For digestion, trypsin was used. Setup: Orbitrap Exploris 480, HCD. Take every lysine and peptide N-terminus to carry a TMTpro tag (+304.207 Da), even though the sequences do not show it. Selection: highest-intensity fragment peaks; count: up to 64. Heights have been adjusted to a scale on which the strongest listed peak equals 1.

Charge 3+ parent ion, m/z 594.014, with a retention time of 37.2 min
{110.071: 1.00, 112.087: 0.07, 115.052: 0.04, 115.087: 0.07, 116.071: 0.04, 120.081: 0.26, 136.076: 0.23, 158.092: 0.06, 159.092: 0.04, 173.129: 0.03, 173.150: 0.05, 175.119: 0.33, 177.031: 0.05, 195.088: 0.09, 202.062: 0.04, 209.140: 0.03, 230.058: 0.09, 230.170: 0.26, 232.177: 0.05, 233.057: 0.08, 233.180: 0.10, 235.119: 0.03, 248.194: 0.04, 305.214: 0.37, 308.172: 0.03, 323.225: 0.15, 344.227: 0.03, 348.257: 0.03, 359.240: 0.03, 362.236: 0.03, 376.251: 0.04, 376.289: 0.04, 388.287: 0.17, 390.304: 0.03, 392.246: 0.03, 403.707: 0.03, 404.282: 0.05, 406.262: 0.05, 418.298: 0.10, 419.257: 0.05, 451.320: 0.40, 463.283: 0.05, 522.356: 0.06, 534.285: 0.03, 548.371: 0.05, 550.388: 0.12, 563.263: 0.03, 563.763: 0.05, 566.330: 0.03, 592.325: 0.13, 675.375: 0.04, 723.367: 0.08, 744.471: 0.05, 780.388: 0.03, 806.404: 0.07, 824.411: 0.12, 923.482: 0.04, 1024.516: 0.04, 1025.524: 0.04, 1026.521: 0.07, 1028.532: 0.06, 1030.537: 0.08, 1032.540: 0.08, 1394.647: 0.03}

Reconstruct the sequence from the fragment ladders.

Since the precursor at m/z 594.014 has charge 3+, its neutral mass is 1779.020 Da.

Take water plus a proton (19.018) as the start and read the y series from the C-terminus:
y1 451.320: +432.302 = K(+304.21)
y2 550.388: +99.068 = V
y4 744.471: +194.083 = possibly G + H (order not shown)
Gap from the last y ion to MH+: 1035.56 = a gap that this step does not resolve

b series, N-terminal end first, starting from the mass of a proton (1.007):
b1 406.262: +405.255 = T with the terminal +304.21
b2 463.283: +57.021 = G
b3 592.325: +129.042 = E
b4 723.367: +131.042 = M
b5 824.411: +101.044 = T
b6 923.482: +99.071 = V

Across the two ladders, b 923.482 to the complement of y 744.471: 113.08 = L/I

From these steps alone: TGEMTVL<gap 194.083>VK. I and L are not distinguished.

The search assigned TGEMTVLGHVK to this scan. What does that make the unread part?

194.083 = GH (calculated 194.080)
Its calculated mass is 1779.021 Da, and the precursor gives 1779.020.

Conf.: very high, 99%
Labelled peaks: {"110.071": "immonium H", "305.214": "cleaved tag", "308.172": "LGH internal", "344.227": "y3^2", "406.262": "b1", "451.320": "y1", "463.283": "b2", "550.388": "y2", "592.325": "b3", "723.367": "b4", "744.471": "y4", "806.404": "b5-H2O", "824.411": "b5", "923.482": "b6"}